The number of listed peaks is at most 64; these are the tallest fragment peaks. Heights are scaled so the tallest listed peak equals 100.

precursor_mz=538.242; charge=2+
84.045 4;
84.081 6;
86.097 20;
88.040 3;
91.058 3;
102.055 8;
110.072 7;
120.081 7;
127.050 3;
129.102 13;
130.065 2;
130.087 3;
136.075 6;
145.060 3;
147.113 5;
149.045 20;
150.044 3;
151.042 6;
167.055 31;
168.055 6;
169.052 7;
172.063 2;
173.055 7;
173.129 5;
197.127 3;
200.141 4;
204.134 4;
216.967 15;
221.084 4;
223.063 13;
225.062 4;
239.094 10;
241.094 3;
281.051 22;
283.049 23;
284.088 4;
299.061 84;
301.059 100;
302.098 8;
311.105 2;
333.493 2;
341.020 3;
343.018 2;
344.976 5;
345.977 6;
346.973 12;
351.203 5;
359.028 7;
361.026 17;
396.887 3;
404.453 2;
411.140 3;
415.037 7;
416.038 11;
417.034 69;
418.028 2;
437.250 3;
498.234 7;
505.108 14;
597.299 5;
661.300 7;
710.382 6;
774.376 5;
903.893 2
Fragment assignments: 84.045 Imm-E-H2O, 84.081 Imm-K-NH3, 86.097 Imm-L/I, 88.040 a1, 102.055 Imm-E, 120.081 Imm-F, 129.102 y1-H2O, 130.087 y1-NH3, 136.075 Imm-Y, 145.060 a2, 147.113 y1, 173.055 b2, 204.134 y2, 284.088 b3-H2O, 302.098 b3, 351.203 y3, 498.234 y4, 597.299 y5-CH4SO, 661.300 y5, 710.382 y6-CH4SO
Sequences that fit:
  DGELYM(+15.99)FGK (good)
Source protein: E3 ubiquitin-protein ligase MYCBP2 (Mycbp2, Q7TPH6)
Residues: 656-664
Organism: Mus musculus

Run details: Sample species: Mus musculus. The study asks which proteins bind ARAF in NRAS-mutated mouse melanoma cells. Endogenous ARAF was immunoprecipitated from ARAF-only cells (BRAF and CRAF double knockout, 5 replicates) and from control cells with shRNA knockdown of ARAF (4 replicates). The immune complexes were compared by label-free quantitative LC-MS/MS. Sample details: strain: NRAS-mutated mouse melanoma cells; material: cultured melanoma cells; medium: HAM F-12 with 10% fetal bovine serum; extract: anti-ARAF immunoprecipitation, on-bead tryptic digest. The protease used was trypsin. Peptides were fragmented with HCD and the spectra were recorded on Q Exactive HF-X.